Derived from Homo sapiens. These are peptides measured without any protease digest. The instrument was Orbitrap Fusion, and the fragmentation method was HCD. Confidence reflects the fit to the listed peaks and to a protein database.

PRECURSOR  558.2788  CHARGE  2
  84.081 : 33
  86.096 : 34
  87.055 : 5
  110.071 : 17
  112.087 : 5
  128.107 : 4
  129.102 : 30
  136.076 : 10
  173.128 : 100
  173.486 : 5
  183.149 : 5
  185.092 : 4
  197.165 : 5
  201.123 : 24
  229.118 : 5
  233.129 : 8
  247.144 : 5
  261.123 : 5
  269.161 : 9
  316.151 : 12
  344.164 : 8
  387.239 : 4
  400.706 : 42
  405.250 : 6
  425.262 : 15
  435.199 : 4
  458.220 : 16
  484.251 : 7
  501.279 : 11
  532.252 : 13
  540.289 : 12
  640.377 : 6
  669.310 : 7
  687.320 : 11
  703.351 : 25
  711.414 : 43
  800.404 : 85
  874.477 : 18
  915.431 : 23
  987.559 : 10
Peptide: SLDPYDRHL
Match confidence: firm, 99%
Next best: none found
Modifications: none | Precursor error: +2.1 ppm | Explained intensity: 68% | Cleavages seen: 6 of 8 | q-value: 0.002
Peak annotations:
86.096 L/I immonium
110.071 H immonium
112.087 R-NH3 immonium
136.076 Y immonium
173.128 a2
201.123 b2
229.118 internal LD
233.129 internal PY-CO
261.123 internal PY
269.161 y2
316.151 b3
400.706 y6++
425.262 y3
435.199 internal YDR
458.220 y7++
532.252 internal PYDR
540.289 y4
669.310 internal PYDRH
703.351 y5
800.404 y6
915.431 y7